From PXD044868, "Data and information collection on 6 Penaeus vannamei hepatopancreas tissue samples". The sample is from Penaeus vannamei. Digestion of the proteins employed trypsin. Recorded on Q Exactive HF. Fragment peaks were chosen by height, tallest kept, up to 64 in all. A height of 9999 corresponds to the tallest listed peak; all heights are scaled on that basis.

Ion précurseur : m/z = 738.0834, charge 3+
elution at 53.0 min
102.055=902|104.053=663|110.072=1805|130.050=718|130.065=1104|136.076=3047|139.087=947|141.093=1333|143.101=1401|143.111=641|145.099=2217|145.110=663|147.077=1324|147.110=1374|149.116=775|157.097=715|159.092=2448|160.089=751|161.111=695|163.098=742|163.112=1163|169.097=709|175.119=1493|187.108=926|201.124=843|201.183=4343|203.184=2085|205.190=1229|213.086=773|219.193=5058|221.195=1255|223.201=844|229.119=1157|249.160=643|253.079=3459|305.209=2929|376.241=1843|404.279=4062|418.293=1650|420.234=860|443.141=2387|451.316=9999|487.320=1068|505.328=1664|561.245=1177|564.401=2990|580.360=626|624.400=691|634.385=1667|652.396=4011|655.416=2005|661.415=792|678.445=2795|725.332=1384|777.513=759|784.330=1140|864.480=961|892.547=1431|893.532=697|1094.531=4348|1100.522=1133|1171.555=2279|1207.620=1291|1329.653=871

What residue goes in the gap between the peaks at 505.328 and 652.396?
The peaks are 147.068 apart, matching phenylalanine (F) with residue mass 147.068.

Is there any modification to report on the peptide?
Yes, this peptide carries an iTRAQ 8-plex tag on the N-terminus, deamidation on N6 and an iTRAQ 8-plex tag on K14.

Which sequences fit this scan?
* [iTRAQ8plex]-VTFPDN[Deamidated]DILDVNLK[iTRAQ8plex] (prob. 0.95)

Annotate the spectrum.
404.279 (b1), 443.141 (internal-PDN[Deamidated]D), 451.316 (y1), 487.320 (b2-H2O), 505.328 (b2), 564.401 (y2), 624.400 (a3), 634.385 (b3-H2O), 652.396 (b3), 661.415 (y3-NH3), 678.445 (y3), 777.513 (y4), 864.480 (b5), 892.547 (y5), 1094.531 (b7), 1207.620 (b8)

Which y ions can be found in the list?
y1, y2, y3, y4 and y5.

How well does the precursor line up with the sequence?
Compared with the calculated m/z (738.0822), the error amounts to +1.6 ppm.

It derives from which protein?
Uncharacterized protein (C7M84_002553, A0A3R7N6R2), residues 266 to 279.